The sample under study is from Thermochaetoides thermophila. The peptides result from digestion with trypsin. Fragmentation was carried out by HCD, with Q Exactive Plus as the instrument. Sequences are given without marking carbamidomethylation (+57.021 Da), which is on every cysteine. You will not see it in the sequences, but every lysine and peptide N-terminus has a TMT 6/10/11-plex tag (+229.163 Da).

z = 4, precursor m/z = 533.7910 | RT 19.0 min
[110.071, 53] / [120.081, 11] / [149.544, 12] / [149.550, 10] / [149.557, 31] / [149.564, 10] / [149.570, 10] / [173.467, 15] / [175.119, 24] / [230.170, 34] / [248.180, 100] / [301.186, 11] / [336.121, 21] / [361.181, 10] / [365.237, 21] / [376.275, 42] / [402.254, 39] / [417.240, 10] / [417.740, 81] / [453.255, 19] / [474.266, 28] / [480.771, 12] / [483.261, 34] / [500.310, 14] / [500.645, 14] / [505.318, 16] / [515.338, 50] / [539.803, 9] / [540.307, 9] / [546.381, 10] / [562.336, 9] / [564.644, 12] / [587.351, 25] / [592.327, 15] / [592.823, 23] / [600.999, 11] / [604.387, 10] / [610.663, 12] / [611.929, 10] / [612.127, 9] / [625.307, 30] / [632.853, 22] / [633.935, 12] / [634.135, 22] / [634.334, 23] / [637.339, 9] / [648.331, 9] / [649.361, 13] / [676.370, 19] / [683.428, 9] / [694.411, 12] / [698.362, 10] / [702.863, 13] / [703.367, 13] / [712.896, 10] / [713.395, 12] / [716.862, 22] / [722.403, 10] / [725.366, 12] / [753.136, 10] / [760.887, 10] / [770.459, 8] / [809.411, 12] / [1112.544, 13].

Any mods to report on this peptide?
No, none to report.

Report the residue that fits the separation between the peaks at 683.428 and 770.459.
The residue mass of serine (S) is 87.032, which matches the gap of 87.031.

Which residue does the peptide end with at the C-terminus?
R, arginine.

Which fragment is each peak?
ion	m/z
y1 +R	175.119
y3 +GE	361.181
y4 +I	474.266
y5 +I	587.351
y9	1112.544
y10 2+ +H	625.307
y12 2+ +SI	725.366
y13 2+ +A	760.887
y14 2+ +P	809.411
b2 +TA	402.254
b3 +I	515.338
b5 +PA	683.428
b6 +S	770.459
b10 2+	648.331
b11 2+ +H	716.862
imm(H)	110.071
tag ion	230.170

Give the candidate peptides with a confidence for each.
TAIPASIHCDHLIIGER
Certainty: 99%
Also possible: -

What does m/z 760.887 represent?
m/z 760.887: y13 2+, the last 13 residues (ASIHCDHLIIGER), charge 2+.

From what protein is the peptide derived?
Aconitate hydratase, mitochondrial (CTHT_0062780, G0SE79, Chaetomium thermophilum), residues 128 to 144.

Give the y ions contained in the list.
y1, y3, y4, y5, y9, y10, y12, y13 and y14.